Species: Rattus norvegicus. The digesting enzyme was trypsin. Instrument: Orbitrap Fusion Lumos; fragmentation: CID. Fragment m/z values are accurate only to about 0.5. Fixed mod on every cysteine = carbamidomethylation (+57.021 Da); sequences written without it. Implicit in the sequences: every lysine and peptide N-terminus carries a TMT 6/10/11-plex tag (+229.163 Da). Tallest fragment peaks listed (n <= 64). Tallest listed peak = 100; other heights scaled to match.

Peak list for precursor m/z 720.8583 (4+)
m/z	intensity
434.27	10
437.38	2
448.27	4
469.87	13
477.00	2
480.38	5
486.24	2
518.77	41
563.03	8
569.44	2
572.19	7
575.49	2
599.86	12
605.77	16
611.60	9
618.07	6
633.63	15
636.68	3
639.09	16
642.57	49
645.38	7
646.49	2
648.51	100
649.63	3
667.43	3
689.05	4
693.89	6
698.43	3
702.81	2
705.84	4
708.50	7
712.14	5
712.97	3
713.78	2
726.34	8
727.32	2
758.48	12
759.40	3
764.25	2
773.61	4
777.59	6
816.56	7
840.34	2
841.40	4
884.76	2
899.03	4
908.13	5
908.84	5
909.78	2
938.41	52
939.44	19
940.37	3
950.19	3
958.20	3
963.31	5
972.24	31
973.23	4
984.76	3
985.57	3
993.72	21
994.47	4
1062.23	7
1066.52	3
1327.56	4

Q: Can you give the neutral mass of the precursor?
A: Computed: 2879.404 Da. Method: (m/z − 1.00728) × 4.

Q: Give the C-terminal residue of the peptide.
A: R = arginine.

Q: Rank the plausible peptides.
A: SVTQLHGKEDCTQPDYEATSR (prob. 0.99)

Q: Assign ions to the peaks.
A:
- 434.27: y4+
- 448.27: b6++
- 469.87: y8++
- 518.77: b10+++
- 605.77: b12+++
- 645.38: b4+
- 646.49: b4+ isotope
- 648.51: b13+++
- 726.34: y6+
- 727.32: y6+ isotope
- 758.48: b5+
- 759.40: b5+ isotope
- 841.40: y7+
- 908.13: b12++
- 938.41: y8+
- 939.44: y8+ isotope
- 972.24: b13++
- 993.72: y15++
- 1062.23: y16++
- 1066.52: y9+
- 1327.56: y11+

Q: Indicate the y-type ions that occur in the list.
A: y4, y6, y7, y8, y9, y11, y15 and y16.

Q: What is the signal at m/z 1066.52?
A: What appears at m/z 1066.52 is y9+, namely the last 9 residues (QPDYEATSR), charge 1+.

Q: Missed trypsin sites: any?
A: The peptide has 1, after K8.